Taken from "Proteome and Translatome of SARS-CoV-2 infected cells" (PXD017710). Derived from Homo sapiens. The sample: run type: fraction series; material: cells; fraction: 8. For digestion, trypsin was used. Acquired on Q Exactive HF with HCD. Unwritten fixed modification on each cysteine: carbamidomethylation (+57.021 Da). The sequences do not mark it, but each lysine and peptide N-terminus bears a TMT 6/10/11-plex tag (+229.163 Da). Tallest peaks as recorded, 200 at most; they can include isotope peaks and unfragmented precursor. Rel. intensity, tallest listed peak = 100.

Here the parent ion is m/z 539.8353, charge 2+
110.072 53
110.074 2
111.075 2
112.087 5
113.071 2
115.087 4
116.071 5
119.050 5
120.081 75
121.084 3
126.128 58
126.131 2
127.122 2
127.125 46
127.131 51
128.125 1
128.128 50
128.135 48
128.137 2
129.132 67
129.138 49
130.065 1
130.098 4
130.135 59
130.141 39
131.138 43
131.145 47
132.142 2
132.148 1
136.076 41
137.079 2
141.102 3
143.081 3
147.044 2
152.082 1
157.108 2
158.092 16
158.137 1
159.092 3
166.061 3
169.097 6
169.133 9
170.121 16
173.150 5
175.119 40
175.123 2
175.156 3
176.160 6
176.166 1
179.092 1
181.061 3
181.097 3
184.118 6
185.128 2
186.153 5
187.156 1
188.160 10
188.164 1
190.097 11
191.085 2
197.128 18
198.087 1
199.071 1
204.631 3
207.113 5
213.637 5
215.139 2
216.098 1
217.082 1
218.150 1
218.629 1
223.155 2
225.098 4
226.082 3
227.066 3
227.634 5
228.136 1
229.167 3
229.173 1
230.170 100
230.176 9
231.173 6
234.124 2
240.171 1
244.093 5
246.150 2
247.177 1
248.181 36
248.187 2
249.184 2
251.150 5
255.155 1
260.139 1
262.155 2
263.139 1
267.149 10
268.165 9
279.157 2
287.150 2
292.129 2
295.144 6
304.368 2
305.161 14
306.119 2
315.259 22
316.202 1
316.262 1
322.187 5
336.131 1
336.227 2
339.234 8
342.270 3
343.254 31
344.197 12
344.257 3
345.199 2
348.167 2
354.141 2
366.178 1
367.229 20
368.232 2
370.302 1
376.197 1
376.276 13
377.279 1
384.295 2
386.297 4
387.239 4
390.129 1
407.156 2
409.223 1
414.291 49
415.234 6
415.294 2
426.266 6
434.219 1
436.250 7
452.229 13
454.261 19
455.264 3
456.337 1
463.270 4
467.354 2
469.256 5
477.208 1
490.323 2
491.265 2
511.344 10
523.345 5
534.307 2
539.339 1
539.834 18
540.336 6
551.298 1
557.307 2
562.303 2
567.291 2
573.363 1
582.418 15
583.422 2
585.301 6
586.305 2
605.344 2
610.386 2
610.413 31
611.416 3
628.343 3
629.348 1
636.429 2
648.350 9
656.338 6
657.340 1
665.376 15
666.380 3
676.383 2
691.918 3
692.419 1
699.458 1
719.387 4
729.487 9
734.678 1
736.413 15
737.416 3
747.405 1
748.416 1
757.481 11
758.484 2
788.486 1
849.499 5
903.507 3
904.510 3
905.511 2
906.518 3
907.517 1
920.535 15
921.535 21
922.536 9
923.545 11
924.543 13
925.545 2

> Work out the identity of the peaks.
y1 +R 175.119, y2 +F 322.187, y3 +F 469.256, y5 +PV 665.376, y6 +A 736.413, b1 +I 343.254, b2 +A 414.291, b3 +P 511.344, b4 +V 610.413, b5 +F 757.481, y1-H2O 157.108, y1-NH3 158.092, y2-NH3 305.161, y3-NH3 452.229, y4-NH3 551.298, y5-NH3 648.350, y6-NH3 719.387, a1 315.259, a2 386.297, a4 582.418, a5 729.487, precursor^2+ 539.834, internal APV 268.165, internal PVF 344.197, internal APVF 415.234, internal PVFF 491.265, immonium R-NH3 112.087, immonium F 120.081, tag ion 230.170, reporter ion 126.128, reporter ion 126.131, reporter ion 127.122, reporter ion 127.125, reporter ion 127.131, reporter ion 128.125, reporter ion 128.128, reporter ion 128.135, reporter ion 128.137, reporter ion 129.132, reporter ion 129.138, reporter ion 130.135, reporter ion 130.141, reporter ion 131.138, reporter ion 131.145, immonium F isotope 121.084, reporter ion isotope 132.142, reporter ion isotope 132.148, tag ion isotope 231.173, a1 isotope 316.262, b1 isotope 344.257, internal PVF isotope 345.199, b2 isotope 415.294, precursor^2+ isotope 540.336, a4 isotope 583.422, b4 isotope 611.416, y5 isotope 666.380, y6 isotope 737.416, b5 isotope 758.484

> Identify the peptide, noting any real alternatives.
1. IAPVFFR (confident)

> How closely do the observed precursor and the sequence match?
Calculated m/z 539.8342 implies an error of +2.1 ppm.